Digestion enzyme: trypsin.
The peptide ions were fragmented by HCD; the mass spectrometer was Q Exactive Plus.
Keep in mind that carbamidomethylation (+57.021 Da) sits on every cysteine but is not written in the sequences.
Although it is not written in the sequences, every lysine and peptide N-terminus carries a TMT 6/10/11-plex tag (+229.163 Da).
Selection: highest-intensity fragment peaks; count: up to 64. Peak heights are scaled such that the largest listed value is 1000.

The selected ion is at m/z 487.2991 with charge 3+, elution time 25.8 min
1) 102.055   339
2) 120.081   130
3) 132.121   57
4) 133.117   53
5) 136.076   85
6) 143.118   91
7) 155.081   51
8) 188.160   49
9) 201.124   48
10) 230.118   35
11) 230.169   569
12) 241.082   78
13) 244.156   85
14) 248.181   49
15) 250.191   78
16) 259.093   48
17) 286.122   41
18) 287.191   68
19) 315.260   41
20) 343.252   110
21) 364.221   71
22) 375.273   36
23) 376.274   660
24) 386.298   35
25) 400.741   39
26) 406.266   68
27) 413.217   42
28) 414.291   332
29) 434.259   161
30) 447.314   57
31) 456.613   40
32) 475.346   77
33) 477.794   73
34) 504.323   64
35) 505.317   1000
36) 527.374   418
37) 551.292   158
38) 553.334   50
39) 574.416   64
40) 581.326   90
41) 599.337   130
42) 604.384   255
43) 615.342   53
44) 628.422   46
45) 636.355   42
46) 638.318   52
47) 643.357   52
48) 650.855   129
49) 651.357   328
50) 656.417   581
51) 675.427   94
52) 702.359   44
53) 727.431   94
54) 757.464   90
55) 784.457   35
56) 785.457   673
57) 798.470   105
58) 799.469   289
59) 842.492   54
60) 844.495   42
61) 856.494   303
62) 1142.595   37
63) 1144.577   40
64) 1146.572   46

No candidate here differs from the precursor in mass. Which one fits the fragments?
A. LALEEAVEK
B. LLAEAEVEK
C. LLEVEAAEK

Option A. How many b and y ions does each candidate match? 10 for A, 7 for B and 3 for C.

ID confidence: almost certain, 99%
What each peak is: 102.06 -> Imm-E, 230.17 -> cleaved tag, 241.08 -> internal EE-H2O, 244.16 -> y2-H2O²⁺, 259.09 -> internal EE, 315.26 -> a1, 343.25 -> b1, 376.27 -> y1, 386.30 -> a2, 414.29 -> b2, 505.32 -> y2, 527.37 -> b3, 604.38 -> y3, 628.42 -> a4, 656.42 -> b4, 675.43 -> y4, 757.46 -> a5, 785.46 -> b5, 856.49 -> b6